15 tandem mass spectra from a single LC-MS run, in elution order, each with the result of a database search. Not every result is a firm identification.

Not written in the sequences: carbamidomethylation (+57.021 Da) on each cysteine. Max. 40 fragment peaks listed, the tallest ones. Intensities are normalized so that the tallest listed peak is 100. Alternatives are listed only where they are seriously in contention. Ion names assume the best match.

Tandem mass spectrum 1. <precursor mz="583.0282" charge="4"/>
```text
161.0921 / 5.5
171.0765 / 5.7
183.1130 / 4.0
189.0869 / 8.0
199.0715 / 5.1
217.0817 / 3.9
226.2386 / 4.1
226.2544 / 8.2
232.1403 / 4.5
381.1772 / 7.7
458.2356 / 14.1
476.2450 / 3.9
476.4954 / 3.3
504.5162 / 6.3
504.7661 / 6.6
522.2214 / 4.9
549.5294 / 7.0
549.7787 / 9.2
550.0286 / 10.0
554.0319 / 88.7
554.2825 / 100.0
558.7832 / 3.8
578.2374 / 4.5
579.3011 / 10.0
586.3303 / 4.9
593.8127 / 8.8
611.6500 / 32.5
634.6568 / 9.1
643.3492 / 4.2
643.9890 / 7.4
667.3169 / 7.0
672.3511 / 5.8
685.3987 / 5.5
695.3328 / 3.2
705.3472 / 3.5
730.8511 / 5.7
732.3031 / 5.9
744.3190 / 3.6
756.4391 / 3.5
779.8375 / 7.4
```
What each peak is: y2 +GR (232.1403); y4 +PE (458.2356); y5 +K (586.3303); y6 +V (685.3987); y7 +A (756.4391); y11^2 (593.8127); y12^2 +V (643.3492); y16^3 (579.3011); y17^3 +P (611.6500); y18^3 +S(+79.97) (667.3169); b2 +ES (217.0817); b2-18 (199.0715); a2 (189.0869)
Interpretation: ESLS(+79.97)PGQQHVSQNTAVKPEGR (prob. 0.95); ES(+79.97)LSPGQQHVSQNTAVKPEGR (prob. 0.05)
Theoretical neutral mass: 2328.0860 Da; Precursor error: -1.0 ppm; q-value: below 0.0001; Precursor neutral mass: 2328.084 Da

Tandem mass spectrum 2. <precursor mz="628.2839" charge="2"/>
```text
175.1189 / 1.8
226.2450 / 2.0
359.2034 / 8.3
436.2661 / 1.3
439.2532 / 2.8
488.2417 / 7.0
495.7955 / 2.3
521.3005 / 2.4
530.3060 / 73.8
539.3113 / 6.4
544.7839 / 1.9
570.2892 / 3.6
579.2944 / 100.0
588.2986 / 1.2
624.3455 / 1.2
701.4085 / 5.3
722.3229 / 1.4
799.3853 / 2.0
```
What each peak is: y1 +R (175.1189); y3 +PS (359.2034); y6 +PVS(+79.97) (722.3229); y8^2 +PR (488.2417); y9^2 +L (544.7839); y6-98 (624.3455); y8-98^2 (439.2532); y9-98^2 (495.7955); b4-98 (436.2661); b7-98 (799.3853); p-98^2 (579.2944)
Interpretation: S(+79.97)LPRPVS(+79.97)PSR (prob. 0.99)
Theoretical neutral mass: 1254.5523 Da; Precursor error: +0.8 ppm; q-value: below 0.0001; Precursor neutral mass: 1254.553 Da

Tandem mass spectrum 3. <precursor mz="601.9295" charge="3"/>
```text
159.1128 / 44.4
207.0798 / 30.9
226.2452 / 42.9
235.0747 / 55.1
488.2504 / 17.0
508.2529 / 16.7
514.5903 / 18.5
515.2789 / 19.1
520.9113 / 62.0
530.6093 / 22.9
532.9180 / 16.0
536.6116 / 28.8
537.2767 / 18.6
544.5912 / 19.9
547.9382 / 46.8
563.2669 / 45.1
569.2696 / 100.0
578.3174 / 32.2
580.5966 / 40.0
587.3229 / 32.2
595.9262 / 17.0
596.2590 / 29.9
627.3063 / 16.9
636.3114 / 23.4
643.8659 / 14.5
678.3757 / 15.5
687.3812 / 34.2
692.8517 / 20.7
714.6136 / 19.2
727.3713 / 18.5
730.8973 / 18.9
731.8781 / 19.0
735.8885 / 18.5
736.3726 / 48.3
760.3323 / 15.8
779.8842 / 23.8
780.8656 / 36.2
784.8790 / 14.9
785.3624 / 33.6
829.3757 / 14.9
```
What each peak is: y8^2 (537.2767); y12^2 (785.3624); b2 +M(+15.99)S (235.0747); y10-98^2 (636.3114); y11-98^2 (692.8517); y12-98^2 (736.3726); y13-98^2 (779.8842); a2 (207.0798); p-98^3 (569.2696); p-64^3 (580.5966); p-18^3 (595.9262); p-17^3 (596.2590)
Interpretation: M(+15.99)SSIES(+79.97)FKQS(+79.97)SLRK (prob. 0.35); M(+15.99)SSIES(+79.97)FKQSS(+79.97)LRK (prob. 0.35); M(+15.99)SSIESFKQS(+79.97)S(+79.97)LRK (prob. 0.15)
Precursor neutral mass: 1802.767 Da

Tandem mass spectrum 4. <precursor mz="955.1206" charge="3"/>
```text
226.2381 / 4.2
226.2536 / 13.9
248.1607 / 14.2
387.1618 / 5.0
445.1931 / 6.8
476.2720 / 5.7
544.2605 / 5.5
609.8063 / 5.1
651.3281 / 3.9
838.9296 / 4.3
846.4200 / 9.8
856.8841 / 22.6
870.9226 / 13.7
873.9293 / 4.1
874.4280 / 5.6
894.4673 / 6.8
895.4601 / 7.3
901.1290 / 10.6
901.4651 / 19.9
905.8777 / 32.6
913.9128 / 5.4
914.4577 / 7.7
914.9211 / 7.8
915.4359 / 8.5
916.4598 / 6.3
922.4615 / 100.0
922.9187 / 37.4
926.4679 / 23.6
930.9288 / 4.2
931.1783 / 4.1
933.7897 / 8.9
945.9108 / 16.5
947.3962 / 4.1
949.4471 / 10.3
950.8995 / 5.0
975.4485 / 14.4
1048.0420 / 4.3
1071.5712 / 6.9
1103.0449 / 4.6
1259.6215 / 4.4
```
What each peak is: y2 +TK (248.1607); y4 +VE (476.2720); y8 (846.4200); y10 +PK (1071.5712); y11^2 +M(+15.99) (609.8063); y17^2 (975.4485); b4 (445.1931); b5 +V (544.2605); b8 +QNK (914.4577); y12-98^2 (651.3281); y17-98^2 (926.4679); b23-98^2 (1259.6215); p-98^3 (922.4615); p-64^3 (933.7897); p-17^3 (949.4471)
Interpretation: LSDEVQNKPPEQVT(+79.97)M(+15.99)PKPGTDVETK (prob. 0.90)
Theoretical neutral mass: 2862.3358 Da; Precursor error: +1.4 ppm; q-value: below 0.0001; Precursor neutral mass: 2862.340 Da

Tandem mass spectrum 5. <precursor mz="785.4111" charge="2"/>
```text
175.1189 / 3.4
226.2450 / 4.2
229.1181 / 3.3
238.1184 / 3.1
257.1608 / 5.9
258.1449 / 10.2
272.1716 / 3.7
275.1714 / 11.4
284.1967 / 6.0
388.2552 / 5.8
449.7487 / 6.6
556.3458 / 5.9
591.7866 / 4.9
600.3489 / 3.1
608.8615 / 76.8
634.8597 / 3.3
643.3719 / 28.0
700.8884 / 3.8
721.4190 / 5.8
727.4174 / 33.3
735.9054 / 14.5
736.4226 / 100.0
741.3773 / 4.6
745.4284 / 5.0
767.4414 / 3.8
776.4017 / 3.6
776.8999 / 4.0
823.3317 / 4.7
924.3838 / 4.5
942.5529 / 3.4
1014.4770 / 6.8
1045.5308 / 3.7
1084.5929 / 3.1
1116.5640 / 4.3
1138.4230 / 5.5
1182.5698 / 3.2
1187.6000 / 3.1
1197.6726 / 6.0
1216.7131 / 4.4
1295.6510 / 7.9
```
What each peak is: y2 +QK (275.1714); y3 +I (388.2552); y5 +PA (556.3458); y7 +PN (767.4414); y11 (1216.7131); y11^2 (608.8615); b9 (1014.4770); b11 +PA (1182.5698); b11^2 (591.7866); b12 +I (1295.6510); y2-18 (257.1608); y2-17 (258.1449); y11-17^2 (600.3489); y12-98^2 (643.3719); b11-98 (1084.5929); b12-98 (1197.6726); p-98^2 (736.4226); p-18^2 (776.4017); p-17^2 (776.8999)
Interpretation: VSS(+79.97)PPRVPNPAIQK (prob. 0.90)
Theoretical neutral mass: 1568.8076 Da; Precursor error: +0.0 ppm; Precursor neutral mass: 1568.808 Da

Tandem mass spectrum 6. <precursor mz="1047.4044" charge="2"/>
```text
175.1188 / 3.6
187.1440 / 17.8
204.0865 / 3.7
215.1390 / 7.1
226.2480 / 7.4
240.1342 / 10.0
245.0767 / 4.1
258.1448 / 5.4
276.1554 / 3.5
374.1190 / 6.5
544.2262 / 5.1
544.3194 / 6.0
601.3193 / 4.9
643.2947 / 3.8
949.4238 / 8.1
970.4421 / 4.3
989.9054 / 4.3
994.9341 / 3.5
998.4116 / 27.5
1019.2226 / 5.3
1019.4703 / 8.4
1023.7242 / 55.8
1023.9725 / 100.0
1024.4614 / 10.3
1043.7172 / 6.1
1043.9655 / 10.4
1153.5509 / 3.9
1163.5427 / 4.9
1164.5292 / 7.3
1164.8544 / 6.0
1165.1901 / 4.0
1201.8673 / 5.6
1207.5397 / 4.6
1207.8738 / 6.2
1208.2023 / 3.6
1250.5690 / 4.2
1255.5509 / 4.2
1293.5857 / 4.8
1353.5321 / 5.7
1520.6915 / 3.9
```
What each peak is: y1 +R (175.1188); y5 (544.3194); b2 +DE (245.0767); b3 +E (374.1190); b5 +LG (544.2262); b6 +V (643.2947); y12-98 (1353.5321); p-98^2 (998.4116)
Interpretation: DEELGVIS(+79.97)DDDDS(+79.97)PSGKR (prob. 0.85)
Theoretical neutral mass: 2092.7875 Da; Precursor error: +3.2 ppm; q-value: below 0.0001; Precursor neutral mass: 2092.794 Da

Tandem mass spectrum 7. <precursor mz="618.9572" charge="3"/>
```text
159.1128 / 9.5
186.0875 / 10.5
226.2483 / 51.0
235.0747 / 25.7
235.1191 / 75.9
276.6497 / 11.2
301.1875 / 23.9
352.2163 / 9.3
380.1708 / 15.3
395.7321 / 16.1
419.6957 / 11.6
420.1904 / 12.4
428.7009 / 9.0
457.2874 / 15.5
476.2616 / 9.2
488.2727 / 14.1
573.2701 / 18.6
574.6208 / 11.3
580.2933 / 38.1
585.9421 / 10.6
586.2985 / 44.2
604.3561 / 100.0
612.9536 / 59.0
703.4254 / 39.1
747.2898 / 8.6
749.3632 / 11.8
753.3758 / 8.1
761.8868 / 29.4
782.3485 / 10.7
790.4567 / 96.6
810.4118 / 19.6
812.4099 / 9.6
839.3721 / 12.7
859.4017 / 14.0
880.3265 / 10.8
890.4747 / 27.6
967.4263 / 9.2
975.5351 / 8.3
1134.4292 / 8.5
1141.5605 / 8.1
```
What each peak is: y3 +PGK (301.1875); y4 +R (457.2874); y5 +F (604.3561); y6 +V (703.4254); y6^2 (352.2163); y7 +S (790.4567); y7^2 (395.7321); y9 +GQ (975.5351); y9^2 (488.2727); y15^2 (859.4017); y15^3 (573.2701); b2 +HP (235.1191); b7 (880.3265); y14-98^2 (761.8868); y15-98^2 (810.4118); b3-18 (380.1708); b5-98 (580.2933); b6-18 (747.2898); b7-98 (782.3485); b8-98 (839.3721); b8-98^2 (420.1904); b9-98 (967.4263); b10-18 (1134.4292); p-98^3 (586.2985); p-18^3 (612.9536); int. GQ (186.0875)
Interpretation: HPYS(+79.97)LSDGQSVFRPGK (prob. 0.60); HPYSLS(+79.97)DGQSVFRPGK (prob. 0.35)
Protein: non-specific serine/threonine protein kinase (RAF28, Q9M085); Precursor neutral mass: 1853.850 Da

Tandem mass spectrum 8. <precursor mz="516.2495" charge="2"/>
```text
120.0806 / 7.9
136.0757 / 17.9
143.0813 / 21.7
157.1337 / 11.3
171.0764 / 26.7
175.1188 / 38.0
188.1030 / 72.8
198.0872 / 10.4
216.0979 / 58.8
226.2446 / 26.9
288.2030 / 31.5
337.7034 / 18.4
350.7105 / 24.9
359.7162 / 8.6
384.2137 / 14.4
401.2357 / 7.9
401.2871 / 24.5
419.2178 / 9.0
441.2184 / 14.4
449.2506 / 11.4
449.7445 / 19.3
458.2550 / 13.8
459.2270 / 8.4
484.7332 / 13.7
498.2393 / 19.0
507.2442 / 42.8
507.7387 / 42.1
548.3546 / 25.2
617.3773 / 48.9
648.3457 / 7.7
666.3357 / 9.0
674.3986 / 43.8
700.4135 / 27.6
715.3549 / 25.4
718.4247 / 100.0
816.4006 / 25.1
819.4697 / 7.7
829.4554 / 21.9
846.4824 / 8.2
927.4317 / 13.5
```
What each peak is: y1 +R (175.1188); y2 +I (288.2030); y3 +I (401.2871); y4 +F (548.3546); y5 +S(+79.97) (715.3549); y6 +T (816.4006); y7^2 +T (459.2270); b2 +NT (216.0979); y5-98 (617.3773); y6-98 (718.4247); y6-98^2 (359.7162); y7-98 (819.4697); b2-18 (198.0872); a2 (188.1030); p-18^2 (507.2442); p-17^2 (507.7387); imm. F (120.0806)
Interpretation: NTTS(+79.97)FIIR (prob. 0.99)
Theoretical neutral mass: 1030.4849 Da; Precursor error: -0.4 ppm; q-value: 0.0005; Precursor neutral mass: 1030.484 Da

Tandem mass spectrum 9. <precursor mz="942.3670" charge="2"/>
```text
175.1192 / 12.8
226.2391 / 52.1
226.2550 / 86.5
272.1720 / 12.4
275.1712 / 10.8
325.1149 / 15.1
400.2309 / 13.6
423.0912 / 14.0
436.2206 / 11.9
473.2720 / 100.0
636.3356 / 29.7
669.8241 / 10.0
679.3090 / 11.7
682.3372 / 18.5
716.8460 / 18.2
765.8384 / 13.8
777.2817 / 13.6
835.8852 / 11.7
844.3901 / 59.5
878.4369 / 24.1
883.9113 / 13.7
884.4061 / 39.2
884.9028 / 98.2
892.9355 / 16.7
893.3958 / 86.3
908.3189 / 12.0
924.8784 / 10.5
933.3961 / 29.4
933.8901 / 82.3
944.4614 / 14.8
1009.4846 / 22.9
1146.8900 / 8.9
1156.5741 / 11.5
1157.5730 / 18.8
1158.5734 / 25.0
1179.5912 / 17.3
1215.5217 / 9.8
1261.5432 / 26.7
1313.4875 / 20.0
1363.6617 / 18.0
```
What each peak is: y2 +QK (275.1712); y4 +PT (473.2720); y5 +Y (636.3356); y7 +NQ (878.4369); y8 +M (1009.4846); y10 +GL (1179.5912); y12 +PS (1363.6617); y12^2 (682.3372); y13^2 +S(+79.97) (765.8384); y13-98^2 (716.8460); b4-98 (423.0912); b8-98 (777.2817); b9-98 (908.3189); b12-98 (1313.4875)
Interpretation: S(+79.97)GES(+79.97)PSGLMNQYPTQK (prob. 0.99)
Theoretical neutral mass: 1882.7210 Da; Precursor error: -0.8 ppm; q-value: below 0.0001; Precursor neutral mass: 1882.719 Da

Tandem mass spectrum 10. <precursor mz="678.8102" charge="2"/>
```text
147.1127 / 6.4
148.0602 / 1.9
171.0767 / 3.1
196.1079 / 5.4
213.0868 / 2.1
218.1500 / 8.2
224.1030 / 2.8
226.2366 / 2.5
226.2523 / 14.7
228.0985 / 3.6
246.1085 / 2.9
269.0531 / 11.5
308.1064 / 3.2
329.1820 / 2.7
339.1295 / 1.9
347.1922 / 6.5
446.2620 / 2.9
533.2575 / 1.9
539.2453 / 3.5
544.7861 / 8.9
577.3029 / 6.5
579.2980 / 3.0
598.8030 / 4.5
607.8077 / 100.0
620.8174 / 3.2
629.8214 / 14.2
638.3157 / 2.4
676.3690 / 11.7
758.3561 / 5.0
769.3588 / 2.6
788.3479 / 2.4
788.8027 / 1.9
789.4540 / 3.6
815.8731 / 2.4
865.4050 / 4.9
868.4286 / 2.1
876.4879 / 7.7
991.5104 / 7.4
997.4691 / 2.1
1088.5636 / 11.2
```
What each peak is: y1 +K (147.1127); y2 +A (218.1500); y3 +E (347.1922); y4 +V (446.2620); y5 +M (577.3029); y6 +V (676.3690); y7 +I (789.4540); y8 +S (876.4879); y9 +D (991.5104); y10 +P (1088.5636); y10^2 (544.7861); b2 +TS(+79.97) (269.0531); y3-18 (329.1820); y11-98^2 (579.2980); b2-98 (171.0767); p-98^2 (629.8214)
Interpretation: TS(+79.97)PDSIVMVEAK (prob. 0.98)
Theoretical neutral mass: 1355.6044 Da; Precursor error: +1.1 ppm; Precursor neutral mass: 1355.606 Da

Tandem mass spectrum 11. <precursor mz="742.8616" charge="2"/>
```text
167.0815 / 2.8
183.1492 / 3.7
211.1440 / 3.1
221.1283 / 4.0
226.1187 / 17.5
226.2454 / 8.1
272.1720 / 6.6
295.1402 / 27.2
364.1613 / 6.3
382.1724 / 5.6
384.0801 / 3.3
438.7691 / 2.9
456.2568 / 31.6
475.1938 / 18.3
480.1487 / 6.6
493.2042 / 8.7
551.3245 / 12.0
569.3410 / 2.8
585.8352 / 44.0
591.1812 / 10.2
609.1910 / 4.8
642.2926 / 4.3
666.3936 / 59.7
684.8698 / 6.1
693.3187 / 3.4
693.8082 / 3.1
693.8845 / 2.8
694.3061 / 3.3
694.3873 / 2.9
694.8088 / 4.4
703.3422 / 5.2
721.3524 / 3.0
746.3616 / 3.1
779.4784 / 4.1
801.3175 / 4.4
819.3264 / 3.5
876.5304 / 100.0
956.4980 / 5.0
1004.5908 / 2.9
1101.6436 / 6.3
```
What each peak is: y2 +PR (272.1720); y4 +PS (456.2568); y5 +L (569.3410); y6 +P (666.3936); y7 +L (779.4784); y8 +P (876.5304); y8^2 (438.7691); y9 +Q (1004.5908); y10 +P (1101.6436); y10^2 (551.3245); b3 +ESS(+79.97) (384.0801); b5 +PQ (609.1910); b7 +PL (819.3264); y11-98^2 (585.8352); b5-18 (591.1812); b7-98 (721.3524); b7-18 (801.3175); int. PL-28 (183.1492); int. PL (211.1440); int. PQ (226.1187); int. SS(+79.97)PQ (480.1487)
Interpretation: ESS(+79.97)PQPLPLPSPR (prob. 0.95)
Theoretical neutral mass: 1483.7072 Da; Precursor error: +1.0 ppm; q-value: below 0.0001; Precursor neutral mass: 1483.709 Da

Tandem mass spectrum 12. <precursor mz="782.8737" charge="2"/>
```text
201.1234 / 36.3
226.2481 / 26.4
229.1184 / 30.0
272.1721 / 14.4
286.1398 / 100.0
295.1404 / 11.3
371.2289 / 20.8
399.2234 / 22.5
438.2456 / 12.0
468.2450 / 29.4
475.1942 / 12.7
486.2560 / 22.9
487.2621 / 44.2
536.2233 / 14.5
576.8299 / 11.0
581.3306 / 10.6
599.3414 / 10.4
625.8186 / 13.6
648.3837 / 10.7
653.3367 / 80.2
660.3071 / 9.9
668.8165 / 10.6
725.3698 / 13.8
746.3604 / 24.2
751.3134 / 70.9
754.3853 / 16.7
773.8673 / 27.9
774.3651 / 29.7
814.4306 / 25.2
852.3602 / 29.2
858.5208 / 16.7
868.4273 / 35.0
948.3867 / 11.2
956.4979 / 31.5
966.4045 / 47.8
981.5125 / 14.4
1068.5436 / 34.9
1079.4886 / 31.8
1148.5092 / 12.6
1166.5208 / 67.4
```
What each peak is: y4 (487.2621); y6 +PS(+79.97) (751.3134); y7 +T (852.3602); y8 +N (966.4045); y9 +L (1079.4886); y10 +S (1166.5208); y12^2 +GL (668.8165); b2 +DL (229.1184); b3 +G (286.1398); b4 +L (399.2234); b5 +S (486.2560); b6 +L (599.3414); b8 +NT (814.4306); y6-98 (653.3367); y7-98 (754.3853); y8-98 (868.4273); y8-18 (948.3867); y8-17^2 (475.1942); y9-98 (981.5125); y10-98 (1068.5436); y10-18 (1148.5092); y12-17^2 (660.3071); b5-18 (468.2450); b6-18 (581.3306); a2 (201.1234); a4 (371.2289); p-18^2 (773.8673); p-17^2 (774.3651)
Interpretation: DLGLSLNTPS(+79.97)PNTR (prob. 0.98)
Theoretical neutral mass: 1563.7294 Da; Precursor error: +2.2 ppm; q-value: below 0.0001; Protein: Digalactosyldiacylglycerol synthase 2, chloroplastic (DGD2, Q8W1S1); Precursor neutral mass: 1563.733 Da

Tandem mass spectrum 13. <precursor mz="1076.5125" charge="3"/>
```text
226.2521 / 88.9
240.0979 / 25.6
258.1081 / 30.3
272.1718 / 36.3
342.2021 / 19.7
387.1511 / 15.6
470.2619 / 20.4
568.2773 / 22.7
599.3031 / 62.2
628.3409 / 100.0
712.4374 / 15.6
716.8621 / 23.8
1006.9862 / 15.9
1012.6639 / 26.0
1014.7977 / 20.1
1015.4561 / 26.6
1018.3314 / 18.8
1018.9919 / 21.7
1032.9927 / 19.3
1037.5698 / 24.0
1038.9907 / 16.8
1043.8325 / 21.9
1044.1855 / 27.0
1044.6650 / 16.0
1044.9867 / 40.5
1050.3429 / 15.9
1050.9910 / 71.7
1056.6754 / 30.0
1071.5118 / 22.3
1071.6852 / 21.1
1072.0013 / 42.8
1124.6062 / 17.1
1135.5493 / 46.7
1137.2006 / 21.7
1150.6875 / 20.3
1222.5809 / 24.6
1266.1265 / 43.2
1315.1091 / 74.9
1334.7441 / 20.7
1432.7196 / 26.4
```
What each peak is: y2 +PR (272.1718); y10 (1135.5493); y10^2 (568.2773); y11 +S (1222.5809); y13 +PL (1432.7196); y13^2 (716.8621); y20^2 (1072.0013); y24^2 (1315.1091); b3 +VLE (342.2021); b4 +Q (470.2619); b5 +E (599.3031); y10-98 (1037.5698); y11-98 (1124.6062); y13-98 (1334.7441); y24-98^2 (1266.1265); int. EQ-18 (240.0979); int. EQ (258.1081); int. EQE (387.1511)
Interpretation: VLEQEPEM(+15.99)LPCHASASPLSPQLS(+79.97)SLGTPR (prob. 0.35); VLEQEPEM(+15.99)LPCHASASPLSPQLSS(+79.97)LGTPR (prob. 0.30); VLEQEPEM(+15.99)LPCHASASPLSPQLSSLGT(+79.97)PR (prob. 0.20)
Precursor neutral mass: 3226.516 Da

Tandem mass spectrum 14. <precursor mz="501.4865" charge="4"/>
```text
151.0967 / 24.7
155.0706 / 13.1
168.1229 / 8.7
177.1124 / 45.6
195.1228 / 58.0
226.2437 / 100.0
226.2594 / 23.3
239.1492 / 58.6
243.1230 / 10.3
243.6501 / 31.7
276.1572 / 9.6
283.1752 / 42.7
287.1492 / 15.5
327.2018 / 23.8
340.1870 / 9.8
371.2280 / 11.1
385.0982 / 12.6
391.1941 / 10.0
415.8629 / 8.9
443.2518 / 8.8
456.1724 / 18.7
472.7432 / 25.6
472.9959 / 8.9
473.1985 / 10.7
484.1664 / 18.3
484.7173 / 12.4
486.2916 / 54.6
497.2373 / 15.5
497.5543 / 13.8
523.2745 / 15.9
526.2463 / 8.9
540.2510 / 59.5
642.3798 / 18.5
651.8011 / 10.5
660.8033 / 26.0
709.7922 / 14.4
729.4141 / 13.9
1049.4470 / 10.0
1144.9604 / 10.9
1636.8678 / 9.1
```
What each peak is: y2 +EK (276.1572); y3^2 +L (195.1228); y4 +P (486.2916); y4^2 (243.6501); y6 +GV (642.3798); y7 +S (729.4141); b13^2 (709.7922); y3-18 (371.2280); b10-98^2 (540.2510); b13-98^2 (660.8033); int. PLE (340.1870)
Interpretation: S(+79.97)HHHFHVGSAPSGVPLEK (prob. 0.55); SHHHFHVGS(+79.97)APSGVPLEK (prob. 0.30)
Precursor neutral mass: 2001.917 Da

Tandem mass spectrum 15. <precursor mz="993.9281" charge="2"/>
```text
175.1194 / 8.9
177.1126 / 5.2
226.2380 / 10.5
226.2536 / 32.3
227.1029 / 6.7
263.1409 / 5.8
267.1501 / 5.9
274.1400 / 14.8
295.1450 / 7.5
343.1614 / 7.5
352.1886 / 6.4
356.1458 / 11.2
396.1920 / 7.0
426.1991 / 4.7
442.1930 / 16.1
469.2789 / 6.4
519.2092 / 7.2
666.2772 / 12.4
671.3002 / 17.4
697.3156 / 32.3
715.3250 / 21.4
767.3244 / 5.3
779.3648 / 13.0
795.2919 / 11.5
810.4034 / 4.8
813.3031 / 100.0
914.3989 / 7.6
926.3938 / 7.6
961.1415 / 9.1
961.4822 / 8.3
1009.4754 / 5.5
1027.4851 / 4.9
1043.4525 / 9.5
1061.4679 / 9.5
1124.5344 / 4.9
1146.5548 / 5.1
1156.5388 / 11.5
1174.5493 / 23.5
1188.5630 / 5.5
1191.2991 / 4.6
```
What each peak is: y3 +PGT (274.1400); y8 (813.3031); y9 +I (926.3938); b2 +FF (295.1450); b3 +T (396.1920); b7 (914.3989); b8 +F (1061.4679); b9 +I (1174.5493); y4-98 (343.1614); y8-98 (715.3250); y8-18 (795.2919); b8-18 (1043.4525); b9-18 (1156.5388); a2 (267.1501); a9 (1146.5548); int. PE (227.1029); int. PEE (356.1458); int. PEEY (519.2092); int. PEEYF (666.2772); int. PEEYFI (779.3648)
Interpretation: FFTPEEYFIPSSTS(+79.97)PGT (prob. 0.80)
Precursor neutral mass: 1985.842 Da

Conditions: The sample was sourced from Arabidopsis thaliana. Sample conditions: strain: Col-0; genotype: wild type; material: root; treatment: abscisic acid (ABA); dose: 50 µM; time: 0 min; extract: phosphopeptide enrichment (HAMMOC). Enzyme: trypsin. MS2 spectra: HCD, acquired on Q Exactive.